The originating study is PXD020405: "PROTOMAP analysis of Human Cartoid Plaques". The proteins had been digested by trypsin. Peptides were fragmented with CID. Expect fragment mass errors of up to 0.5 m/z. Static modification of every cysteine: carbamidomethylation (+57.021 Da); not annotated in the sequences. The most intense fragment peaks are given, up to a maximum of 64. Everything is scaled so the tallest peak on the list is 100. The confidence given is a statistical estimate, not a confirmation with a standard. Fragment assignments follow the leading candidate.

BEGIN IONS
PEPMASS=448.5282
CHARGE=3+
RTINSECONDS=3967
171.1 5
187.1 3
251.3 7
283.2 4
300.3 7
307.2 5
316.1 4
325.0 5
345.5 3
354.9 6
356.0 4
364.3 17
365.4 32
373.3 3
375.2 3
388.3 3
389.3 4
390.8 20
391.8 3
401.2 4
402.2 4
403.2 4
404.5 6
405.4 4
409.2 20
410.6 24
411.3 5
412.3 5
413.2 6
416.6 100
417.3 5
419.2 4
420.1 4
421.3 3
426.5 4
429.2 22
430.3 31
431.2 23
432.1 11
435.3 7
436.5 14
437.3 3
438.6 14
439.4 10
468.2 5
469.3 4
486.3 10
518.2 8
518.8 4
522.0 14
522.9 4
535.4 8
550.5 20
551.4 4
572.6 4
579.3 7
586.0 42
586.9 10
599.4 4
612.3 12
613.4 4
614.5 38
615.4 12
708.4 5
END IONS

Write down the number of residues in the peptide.
Residues: 13.

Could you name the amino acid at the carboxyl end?
Lysine, symbol K.

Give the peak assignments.
b4 at 389.3; y4 at 430.3; y10++ at 522.0; y12++ at 614.5

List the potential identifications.
DADSQNPDAPEGK
Estimated probability: 0.98

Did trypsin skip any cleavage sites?
Zero.

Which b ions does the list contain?
b4.

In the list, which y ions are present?
y4, y10 and y12.

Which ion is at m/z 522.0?
That peak, m/z 522.0, is y10++: the last 10 residues (SQNPDAPEGK), charge 2+.